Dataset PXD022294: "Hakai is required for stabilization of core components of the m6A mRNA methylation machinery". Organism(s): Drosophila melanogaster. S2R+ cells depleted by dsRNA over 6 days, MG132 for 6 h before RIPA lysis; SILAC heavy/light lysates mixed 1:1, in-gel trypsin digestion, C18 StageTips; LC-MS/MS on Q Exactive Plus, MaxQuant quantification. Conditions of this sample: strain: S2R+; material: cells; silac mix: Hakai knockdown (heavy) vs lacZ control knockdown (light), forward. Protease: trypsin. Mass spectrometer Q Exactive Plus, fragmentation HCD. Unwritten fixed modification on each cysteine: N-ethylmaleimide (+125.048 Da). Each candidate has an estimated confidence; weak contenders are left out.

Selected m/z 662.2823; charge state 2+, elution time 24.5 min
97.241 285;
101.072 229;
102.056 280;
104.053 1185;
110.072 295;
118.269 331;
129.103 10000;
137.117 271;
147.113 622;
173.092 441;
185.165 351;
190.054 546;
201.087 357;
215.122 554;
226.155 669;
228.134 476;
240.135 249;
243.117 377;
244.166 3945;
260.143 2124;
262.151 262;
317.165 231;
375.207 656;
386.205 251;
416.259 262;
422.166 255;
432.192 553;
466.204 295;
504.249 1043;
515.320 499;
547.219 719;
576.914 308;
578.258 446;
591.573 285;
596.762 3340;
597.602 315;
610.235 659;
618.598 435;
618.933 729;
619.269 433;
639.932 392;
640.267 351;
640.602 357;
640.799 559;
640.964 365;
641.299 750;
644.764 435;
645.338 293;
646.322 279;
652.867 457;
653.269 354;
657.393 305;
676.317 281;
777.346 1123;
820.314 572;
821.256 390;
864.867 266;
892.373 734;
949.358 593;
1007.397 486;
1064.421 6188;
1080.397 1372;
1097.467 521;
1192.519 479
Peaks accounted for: 102.056 is imm(E), 104.053 is imm(M), 129.103 is y1-H2O, 147.113 is y1, 226.155 is y2-H2O, 243.117 is b2-NH3, 244.166 is y2, 260.143 is b2, 317.165 is b3, 375.207 is y3, 432.192 is b4, 504.249 is y4, 547.219 is b5, 596.762 is y11^2+, 777.346 is y7, 820.314 is b8, 892.373 is y8, 949.358 is b9, 1007.397 is y9, 1064.421 is y10, 1080.397 is b10, 1192.519 is y11
First choice: MKGDDGTDEMPK (secure)
PTMs: none | Explained intensity: 70% | Source protein: procollagen-proline 4-dioxygenase (PH4alphaEFB, Q9VA69) | Residues: 270-281 | Protein's organism: Drosophila melanogaster | Measured neutral mass: 1322.550 Da | Order not shown by the fragments: G6-D8